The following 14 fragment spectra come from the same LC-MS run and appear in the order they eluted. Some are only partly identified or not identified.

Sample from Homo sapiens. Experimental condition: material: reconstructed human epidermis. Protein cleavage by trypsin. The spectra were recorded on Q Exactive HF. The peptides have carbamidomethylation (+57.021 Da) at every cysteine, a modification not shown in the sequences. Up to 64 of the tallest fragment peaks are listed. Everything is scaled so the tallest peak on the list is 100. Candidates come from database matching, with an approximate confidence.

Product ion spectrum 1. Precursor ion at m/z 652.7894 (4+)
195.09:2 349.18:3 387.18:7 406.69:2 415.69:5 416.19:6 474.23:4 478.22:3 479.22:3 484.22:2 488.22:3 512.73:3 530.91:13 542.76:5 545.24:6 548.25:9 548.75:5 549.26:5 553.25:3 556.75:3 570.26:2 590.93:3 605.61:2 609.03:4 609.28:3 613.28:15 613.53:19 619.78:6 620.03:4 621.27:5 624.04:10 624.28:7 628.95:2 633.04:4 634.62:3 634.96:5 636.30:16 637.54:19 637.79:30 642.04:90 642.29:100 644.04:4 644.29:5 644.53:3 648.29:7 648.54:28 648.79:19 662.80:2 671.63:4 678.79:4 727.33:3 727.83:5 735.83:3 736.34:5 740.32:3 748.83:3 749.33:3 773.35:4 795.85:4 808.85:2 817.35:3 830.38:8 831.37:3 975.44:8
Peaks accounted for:
y3	349.18
y4	478.22
y5	549.26
y6	636.30
y7	773.35
y7++	387.18
y8	830.38
y8++	415.69
y9++	484.22
y10++	512.73
y11++	548.25
y14++	748.83
y15++	817.35
y15+++	545.24
y16+++	590.93
b4	416.19
b5	553.25
b9	975.44
b9++	488.22
b10++	556.75
b11++	621.27
b12++	678.79
y8-H2O++	406.69
y14-NH3++	740.32
y15-NH3++	808.85
b9-H2O++	479.22
parent-H2O++++	648.29
parent-NH3++++	648.54
parent-NH3++++ isotope	648.79
y14++ isotope	749.33
Call: DGSRHPTSHHEDR[+0.9840]AGHGHSAESSR
Posterior probability: 90%
Mods: citrullination on R13
Cleavages seen: 16 of 23

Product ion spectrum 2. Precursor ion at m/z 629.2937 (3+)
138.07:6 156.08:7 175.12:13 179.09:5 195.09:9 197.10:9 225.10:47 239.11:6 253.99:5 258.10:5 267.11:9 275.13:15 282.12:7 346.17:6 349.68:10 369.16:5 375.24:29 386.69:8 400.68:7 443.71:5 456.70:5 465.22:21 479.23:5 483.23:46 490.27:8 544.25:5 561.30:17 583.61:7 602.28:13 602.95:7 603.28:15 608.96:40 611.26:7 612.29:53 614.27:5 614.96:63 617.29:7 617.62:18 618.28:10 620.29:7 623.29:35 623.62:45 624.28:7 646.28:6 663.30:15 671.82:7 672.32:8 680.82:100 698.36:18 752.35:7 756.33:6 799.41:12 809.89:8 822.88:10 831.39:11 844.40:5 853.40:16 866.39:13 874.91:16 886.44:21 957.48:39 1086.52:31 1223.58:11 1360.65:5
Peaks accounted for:
y1	175.12
y3	375.24
y4	490.27
y5	561.30
y6	698.36
y6++	349.68
y7	799.41
y8	886.44
y9	957.48
y10	1086.52
y11	1223.58
y11++	612.29
y12	1360.65
y12++	680.82
y15++	831.39
y16++	874.91
y16+++	583.61
b2	225.10
b3	282.12
b4	369.16
b6	663.30
b7++	400.68
b14++	756.33
y11-H2O++	603.28
y12-H2O++	671.82
y15-NH3++	822.88
y16-NH3++	866.39
b8-NH3++	456.70
a2	197.10
parent-H2O+++	623.29
parent-NH3+++	623.62
internal TH	239.11
internal HE	267.11
internal HH	275.13
y12-H2O++ isotope	672.32
Call: HSGSR[+0.9840]HHEASTHADISR
Posterior probability: 90%
Mods: citrullination on R5
Cleavages seen: 15 of 16

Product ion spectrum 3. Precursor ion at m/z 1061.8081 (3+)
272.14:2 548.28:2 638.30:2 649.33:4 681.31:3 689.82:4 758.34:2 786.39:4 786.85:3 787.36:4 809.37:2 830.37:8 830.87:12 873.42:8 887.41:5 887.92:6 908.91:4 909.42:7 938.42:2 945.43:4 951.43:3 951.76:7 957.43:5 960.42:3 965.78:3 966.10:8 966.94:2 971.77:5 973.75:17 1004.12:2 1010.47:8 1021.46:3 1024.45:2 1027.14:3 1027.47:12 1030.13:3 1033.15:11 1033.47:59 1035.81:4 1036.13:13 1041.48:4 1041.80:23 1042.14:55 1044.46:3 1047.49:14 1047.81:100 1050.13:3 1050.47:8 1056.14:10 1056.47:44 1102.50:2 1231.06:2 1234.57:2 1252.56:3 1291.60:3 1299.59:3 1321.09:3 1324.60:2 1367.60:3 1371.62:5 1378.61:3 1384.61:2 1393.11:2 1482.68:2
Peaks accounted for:
y5	548.28
y6	649.33
y7	786.39
y8	873.42
y9	1010.47
y11	1234.57
y12	1291.60
y13	1378.61
y13++	689.82
y14++	758.34
y15++	786.85
y16++	830.37
b7	681.31
b8	809.37
b9	938.42
b12	1252.56
b13	1367.60
y18-NH3++	957.43
y20-NH3++	1050.47
y16++ isotope	830.87
Call: GGRQ[+0.9840]GSHQEQSVDRSGHSGSHHSHTTSQGR isolated at M+1
Posterior probability: 80%
Competing matches: GGRQGSHQ[+0.9840]EQSVDRSGHSGSHHSHTTSQGR isolated at M+1 (5%)

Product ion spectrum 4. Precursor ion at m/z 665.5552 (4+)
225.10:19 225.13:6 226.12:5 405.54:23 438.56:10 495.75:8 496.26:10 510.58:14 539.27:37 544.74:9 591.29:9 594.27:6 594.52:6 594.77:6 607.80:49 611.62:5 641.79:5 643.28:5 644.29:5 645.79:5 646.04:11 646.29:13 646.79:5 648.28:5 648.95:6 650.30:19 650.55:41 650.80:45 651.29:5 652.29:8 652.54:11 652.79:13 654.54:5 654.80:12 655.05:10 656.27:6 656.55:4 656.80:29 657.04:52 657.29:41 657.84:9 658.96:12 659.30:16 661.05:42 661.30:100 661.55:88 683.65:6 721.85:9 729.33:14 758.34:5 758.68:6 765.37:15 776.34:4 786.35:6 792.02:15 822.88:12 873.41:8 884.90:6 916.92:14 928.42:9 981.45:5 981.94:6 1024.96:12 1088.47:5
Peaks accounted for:
y4	496.26
y9++	495.75
y10++	539.27
y11++	607.80
y11+++	405.54
y12+++	438.56
y13++	721.85
y14++	765.37
y14+++	510.58
y15++	822.88
y16++	873.41
y17++	916.92
y17+++	611.62
y18++	981.45
y19++	1024.96
y19+++	683.65
y20+++	729.33
y21+++	758.34
y22+++	792.02
b5-NH3	594.27
parent-H2O++++	661.05
parent-NH3++++	661.30
internal SH	225.10
parent-NH3++++ isotope	661.55
y18++ isotope	981.94
Call: QR[+0.9840]TSHSESTDSEVHSGGSHRPHSR
Posterior probability: 95%
Mods: citrullination on R2
Cleavages seen: 15 of 23

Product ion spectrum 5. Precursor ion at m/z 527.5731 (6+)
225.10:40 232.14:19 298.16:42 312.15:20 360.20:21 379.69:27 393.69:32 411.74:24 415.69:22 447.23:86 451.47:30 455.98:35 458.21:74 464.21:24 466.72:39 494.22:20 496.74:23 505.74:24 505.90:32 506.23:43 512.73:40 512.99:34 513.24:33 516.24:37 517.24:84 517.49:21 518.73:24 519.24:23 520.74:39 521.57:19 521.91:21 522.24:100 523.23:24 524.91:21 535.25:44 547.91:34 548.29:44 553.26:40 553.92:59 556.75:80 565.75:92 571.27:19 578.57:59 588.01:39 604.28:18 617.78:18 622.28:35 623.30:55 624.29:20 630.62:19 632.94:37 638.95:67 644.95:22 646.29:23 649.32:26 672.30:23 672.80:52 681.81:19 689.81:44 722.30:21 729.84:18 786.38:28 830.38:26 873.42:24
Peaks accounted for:
y2	232.14
y3	360.20
y4	447.23
y5	548.29
y6	649.32
y8	873.42
y9++	505.74
y11++	617.78
y13++	689.81
y14+++	505.90
y15+++	524.91
y16++	830.38
y16+++	553.92
b6	623.30
b6++	312.15
b7	786.38
b7++	393.69
b8++	458.21
b9++	522.24
b10++	565.75
b12++	672.80
y9-H2O++	496.74
b10-H2O++	556.75
internal SH	225.10
y14+++ isotope	506.23
Call: GRQGSHYEQSVDR[+0.9840]SGHSGSHHSHTTSQGR
Posterior probability: 98%
Mods: citrullination on R13
Cleavages seen: 18 of 28

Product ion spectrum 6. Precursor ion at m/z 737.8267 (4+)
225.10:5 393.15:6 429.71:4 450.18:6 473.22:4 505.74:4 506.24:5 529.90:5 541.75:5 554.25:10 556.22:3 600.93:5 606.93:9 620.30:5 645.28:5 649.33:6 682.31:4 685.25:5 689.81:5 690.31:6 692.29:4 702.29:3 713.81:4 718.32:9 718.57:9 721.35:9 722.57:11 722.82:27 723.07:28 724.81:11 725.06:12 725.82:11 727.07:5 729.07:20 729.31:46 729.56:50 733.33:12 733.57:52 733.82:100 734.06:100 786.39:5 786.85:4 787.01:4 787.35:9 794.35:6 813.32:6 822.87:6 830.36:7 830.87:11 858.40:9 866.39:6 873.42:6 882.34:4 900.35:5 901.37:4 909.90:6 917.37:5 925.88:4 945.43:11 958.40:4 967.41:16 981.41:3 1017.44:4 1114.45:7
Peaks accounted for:
y6	649.33
y7	786.39
y8	873.42
y9++	505.74
y13++	689.81
y15++	786.85
y16++	830.36
b11++	645.28
b17++	901.37
b4-NH3	393.15
parent-H2O++++	733.33
parent-NH3++++	733.57
y9++ isotope	506.24
y13++ isotope	690.31
parent-NH3++++ isotope	733.82
parent-NH3++++ 2nd isotope	734.06
y16++ isotope	830.87
Call: QGSHHEQS[+27.9949]VDRSGHSGSHHSHTTSQGR
Posterior probability: 20%
Competing matches: QGSHHEQSVDRS[+27.9949]GHSGSHHSHTTSQGR (5%)
The fragments leave the site open.

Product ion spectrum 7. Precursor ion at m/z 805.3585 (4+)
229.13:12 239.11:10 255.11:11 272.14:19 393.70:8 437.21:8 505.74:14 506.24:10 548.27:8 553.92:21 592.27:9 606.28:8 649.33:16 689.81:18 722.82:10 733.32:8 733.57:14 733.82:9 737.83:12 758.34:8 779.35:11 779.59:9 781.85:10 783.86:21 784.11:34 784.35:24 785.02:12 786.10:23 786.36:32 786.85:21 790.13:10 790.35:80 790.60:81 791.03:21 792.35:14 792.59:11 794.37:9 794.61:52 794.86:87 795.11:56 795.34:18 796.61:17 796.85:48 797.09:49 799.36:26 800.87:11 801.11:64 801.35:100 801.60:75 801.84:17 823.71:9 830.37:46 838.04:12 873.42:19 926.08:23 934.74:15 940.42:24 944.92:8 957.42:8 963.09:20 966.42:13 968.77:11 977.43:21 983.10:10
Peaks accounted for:
y5	548.27
y6	649.33
y7++	393.70
y8	873.42
y8++	437.21
y9++	505.74
y13++	689.81
y14++	758.34
y15++	786.85
y16++	830.37
y16+++	553.92
b6++	272.14
y18-NH3++	957.42
Call: GGRQGSYHEQSVDRSGHSGSHHSHTTSQGR isolated at M+2
Posterior probability: 35%
Competing matches: GGRQGSYHEQ[+0.9840]SVDRSGHSGSHHSHTTSQGR isolated at M+1 (30%); GGRQ[+0.9840]GSYHEQSVDRSGHSGSHHSHTTSQGR isolated at M+1 (25%)
The extra dalton could be deamidation or an isotope peak.

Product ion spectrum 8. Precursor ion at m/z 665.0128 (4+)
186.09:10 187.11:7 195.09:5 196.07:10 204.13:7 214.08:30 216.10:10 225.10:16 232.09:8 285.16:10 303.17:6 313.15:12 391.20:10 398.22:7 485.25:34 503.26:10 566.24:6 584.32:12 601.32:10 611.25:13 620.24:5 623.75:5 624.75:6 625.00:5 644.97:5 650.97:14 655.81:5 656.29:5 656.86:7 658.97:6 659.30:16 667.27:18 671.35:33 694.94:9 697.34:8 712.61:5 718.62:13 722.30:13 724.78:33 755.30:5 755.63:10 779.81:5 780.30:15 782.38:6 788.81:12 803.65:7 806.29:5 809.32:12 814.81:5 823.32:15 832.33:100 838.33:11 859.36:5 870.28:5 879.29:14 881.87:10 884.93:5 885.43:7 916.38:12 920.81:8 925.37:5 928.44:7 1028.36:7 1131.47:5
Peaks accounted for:
y2	204.13
y4	398.22
y5	485.25
y6	584.32
y7	671.35
y20+++	694.94
y21+++	718.62
y24+++	809.32
y25+++	838.33
b3	232.09
b18++	879.29
y2-NH3	187.11
y8-NH3	782.38
b3-H2O	214.08
b19-H2O++	920.81
b21-H2O++	1028.36
Call: GSSGSQASDSEGHSENSDTQSVSGHGK with a calcium ion in place of two protons (+37.947 Da) (unlocalised)
Posterior probability: 40%

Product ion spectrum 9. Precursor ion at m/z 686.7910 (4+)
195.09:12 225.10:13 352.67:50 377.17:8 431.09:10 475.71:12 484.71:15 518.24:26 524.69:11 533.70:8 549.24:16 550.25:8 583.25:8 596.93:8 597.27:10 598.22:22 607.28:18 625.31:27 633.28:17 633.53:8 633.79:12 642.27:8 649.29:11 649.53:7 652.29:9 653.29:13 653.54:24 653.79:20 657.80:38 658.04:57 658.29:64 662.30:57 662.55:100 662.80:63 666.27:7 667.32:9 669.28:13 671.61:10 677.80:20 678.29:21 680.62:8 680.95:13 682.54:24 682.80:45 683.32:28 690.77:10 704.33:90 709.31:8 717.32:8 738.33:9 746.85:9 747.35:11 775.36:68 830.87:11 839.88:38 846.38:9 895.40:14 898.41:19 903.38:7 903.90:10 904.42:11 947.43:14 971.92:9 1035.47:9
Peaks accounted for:
y7	607.28
y8	704.33
y8++	352.67
y10	898.41
y11	1035.47
y11++	518.24
y13++	625.31
y15++	746.85
y16++	775.36
y17++	839.88
y18++	903.90
y19++	947.43
b5	583.25
b5+++	195.09
b9++	533.70
b10++	598.22
b12++	690.77
b18+++	680.95
y15-NH3++	738.33
y17-H2O++	830.87
y18-NH3++	895.40
b7-H3PO4++	377.17
b9-H3PO4++	484.71
b9-H2O++	524.69
b10-H3PO4++	549.24
b17-H3PO4++	903.38
b18-H3PO4++	971.92
parent-H3PO4++++	662.30
parent-NH3++++	682.54
parent-H3PO4++++ isotope	662.55
parent-H3PO4++++ 2nd isotope	662.80
y15++ isotope	747.35
Call: DSSRHS[+79.9663]TSQEGQDTIHGHPGSSSGGR
Posterior probability: 40%
Competing matches: DS[+79.9663]SRHSTSQEGQDTIHGHPGSSSGGR (20%); DSS[+79.9663]RHSTSQEGQDTIHGHPGSSSGGR (20%); DSSRHST[+79.9663]SQEGQDTIHGHPGSSSGGR (15%)
The fragments leave the site open.

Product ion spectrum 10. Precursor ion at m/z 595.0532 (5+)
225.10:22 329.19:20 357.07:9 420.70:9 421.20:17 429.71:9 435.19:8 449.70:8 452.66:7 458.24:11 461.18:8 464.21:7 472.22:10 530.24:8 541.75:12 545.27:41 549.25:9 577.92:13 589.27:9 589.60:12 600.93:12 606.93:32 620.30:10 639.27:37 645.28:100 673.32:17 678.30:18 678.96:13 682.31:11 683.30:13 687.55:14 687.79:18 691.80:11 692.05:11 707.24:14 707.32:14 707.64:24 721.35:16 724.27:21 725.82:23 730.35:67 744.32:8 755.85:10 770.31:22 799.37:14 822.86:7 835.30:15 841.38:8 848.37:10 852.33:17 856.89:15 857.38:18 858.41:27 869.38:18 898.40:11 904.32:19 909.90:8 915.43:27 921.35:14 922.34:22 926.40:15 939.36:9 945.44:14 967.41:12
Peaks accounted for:
y5	620.30
y6	721.35
y7	858.41
y7++	429.71
y8	945.44
y9++	541.75
y12++	682.31
y13++	725.82
y15++	822.86
y16+++	577.92
y17++	909.90
y17+++	606.93
y18++	967.41
y18+++	645.28
y19+++	678.30
y20+++	707.32
b6	724.27
b7	852.33
b8	939.36
y7-NH3	841.38
y7-H2O++	420.70
y7-NH3++	421.20
y8-H2O++	464.21
y16-H2O++	857.38
b6-NH3	707.24
b7-NH3	835.30
b8-H2O	921.35
b8-NH3	922.34
b8-H2O++	461.18
internal SH	225.10
Call: QGSHYEQSVDSSGHSGSHHSHTTSQER + a sodium ion in place of a proton (+21.982 Da) (site open)
Posterior probability: 90%

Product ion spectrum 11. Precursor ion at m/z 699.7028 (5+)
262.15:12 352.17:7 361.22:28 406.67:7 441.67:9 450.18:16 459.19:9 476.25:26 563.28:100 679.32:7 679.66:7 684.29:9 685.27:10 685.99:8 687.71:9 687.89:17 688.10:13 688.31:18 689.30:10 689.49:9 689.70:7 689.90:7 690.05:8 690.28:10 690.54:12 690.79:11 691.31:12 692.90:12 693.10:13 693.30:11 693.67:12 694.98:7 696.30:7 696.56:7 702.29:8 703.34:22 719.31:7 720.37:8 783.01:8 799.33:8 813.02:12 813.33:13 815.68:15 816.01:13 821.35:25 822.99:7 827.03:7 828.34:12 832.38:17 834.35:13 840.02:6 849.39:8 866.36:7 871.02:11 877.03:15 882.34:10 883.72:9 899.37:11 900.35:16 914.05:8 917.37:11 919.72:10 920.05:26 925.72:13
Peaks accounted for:
y2	262.15
y3	361.22
y4	476.25
y5	563.28
y23+++	827.03
b6	702.29
b8	917.37
b8++	459.19
b24+++	840.02
b7-H2O++	406.67
b8-H2O	899.37
b8-NH3	900.35
b8-H2O++	450.18
b16-H2O++	813.33
parent-NH3^5	696.30
Call: QGSHYEQSVDSSGHSGSHHSHTTSQ[+0.9840]ERSDVSR
Posterior probability: 55%
Competing matches: QGSHYEQSVDSSGHSGSHHSHTTSQERSDVSR isolated at M+1 (30%)
The extra dalton could be deamidation or an isotope peak.

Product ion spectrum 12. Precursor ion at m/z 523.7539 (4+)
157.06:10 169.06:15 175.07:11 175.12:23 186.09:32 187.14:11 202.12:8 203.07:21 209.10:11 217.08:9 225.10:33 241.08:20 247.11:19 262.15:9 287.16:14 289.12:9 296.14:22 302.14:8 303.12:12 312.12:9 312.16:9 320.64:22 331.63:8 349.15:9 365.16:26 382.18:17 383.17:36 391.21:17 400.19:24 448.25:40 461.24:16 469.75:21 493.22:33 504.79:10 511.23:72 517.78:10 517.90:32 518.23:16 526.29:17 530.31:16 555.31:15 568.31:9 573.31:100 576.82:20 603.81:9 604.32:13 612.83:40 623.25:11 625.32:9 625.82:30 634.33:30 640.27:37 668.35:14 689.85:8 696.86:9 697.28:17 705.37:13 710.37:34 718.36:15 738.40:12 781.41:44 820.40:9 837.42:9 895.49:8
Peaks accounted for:
y1	175.12
y8++	469.75
y9++	526.29
y10++	576.82
y11++	634.33
b2	225.10
b3	296.14
b4	383.17
b5	511.23
b6	640.27
b6++	320.64
b7++	349.15
y8-NH3++	461.24
y9-NH3++	517.78
y10-NH3++	568.31
y11-H2O++	625.32
y11-NH3++	625.82
y12-NH3++	689.85
y13-NH3++	718.36
b4-H2O	365.16
b5-H2O	493.22
b5-H2O++	247.11
b6-NH3	623.25
b6-NH3++	312.12
internal GQ	186.09
internal DT	217.08
Call: HSASQEGQDTIRGHP[+15.9949]GSRR
Posterior probability: 65%

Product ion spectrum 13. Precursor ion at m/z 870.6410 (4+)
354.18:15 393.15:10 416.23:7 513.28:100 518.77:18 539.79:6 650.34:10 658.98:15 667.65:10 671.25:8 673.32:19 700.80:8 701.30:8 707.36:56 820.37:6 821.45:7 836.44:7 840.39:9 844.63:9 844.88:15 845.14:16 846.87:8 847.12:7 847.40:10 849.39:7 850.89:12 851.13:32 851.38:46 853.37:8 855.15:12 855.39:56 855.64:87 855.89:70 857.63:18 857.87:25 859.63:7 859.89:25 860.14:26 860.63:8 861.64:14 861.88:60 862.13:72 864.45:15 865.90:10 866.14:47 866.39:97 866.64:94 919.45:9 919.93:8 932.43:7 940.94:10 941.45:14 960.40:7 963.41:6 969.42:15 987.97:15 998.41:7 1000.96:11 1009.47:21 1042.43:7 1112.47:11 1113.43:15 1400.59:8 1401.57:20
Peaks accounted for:
y4	416.23
y5	513.28
y6	650.34
y7	707.36
y7++	354.18
y18++	940.94
y19++	1009.47
y19+++	673.32
y18-NH3++	932.43
y19-NH3++	1000.96
b4-NH3	393.15
b6-NH3	671.25
b10-NH3	1113.43
b19-NH3++	1042.43
y18++ isotope	941.45
Call: QGSHYDQAQDSSRHSASQ[+0.9840]EGQDTIRGHPGPSR isolated at M+2
Posterior probability: 25%
Competing matches: QGSHYDQAQDSSRHSASQEGQ[+0.9840]DTIRGHPGPSR isolated at M+2 (25%)

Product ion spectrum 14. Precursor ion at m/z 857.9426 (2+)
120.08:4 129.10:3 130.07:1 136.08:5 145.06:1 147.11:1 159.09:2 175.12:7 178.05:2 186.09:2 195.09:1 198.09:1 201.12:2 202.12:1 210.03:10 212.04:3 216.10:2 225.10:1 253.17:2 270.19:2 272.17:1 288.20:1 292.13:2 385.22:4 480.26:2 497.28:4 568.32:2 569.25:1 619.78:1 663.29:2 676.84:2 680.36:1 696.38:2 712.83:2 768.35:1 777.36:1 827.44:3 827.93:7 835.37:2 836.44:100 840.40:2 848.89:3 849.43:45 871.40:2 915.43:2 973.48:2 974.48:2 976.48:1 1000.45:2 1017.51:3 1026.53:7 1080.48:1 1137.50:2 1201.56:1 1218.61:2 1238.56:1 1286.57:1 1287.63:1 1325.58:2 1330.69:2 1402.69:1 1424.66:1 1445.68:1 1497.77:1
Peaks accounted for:
y1	175.12
y5	497.28
y6	568.32
y7	696.38
y12	1445.68
b2	270.19
b3	385.22
b9	1218.61
y5-NH3	480.26
y8-NH3	836.44
b2-NH3	253.17
parent-NH3++	849.43
internal YQ	292.13
Imm-Y	136.08
Imm-W	159.09
Call: IRDWYQR[+0.9840]QAPGPAR
Posterior probability: 30%
Competing matches: IRDWYQ[+0.9840]RQAPGPAR (5%)
The fragments leave the site open.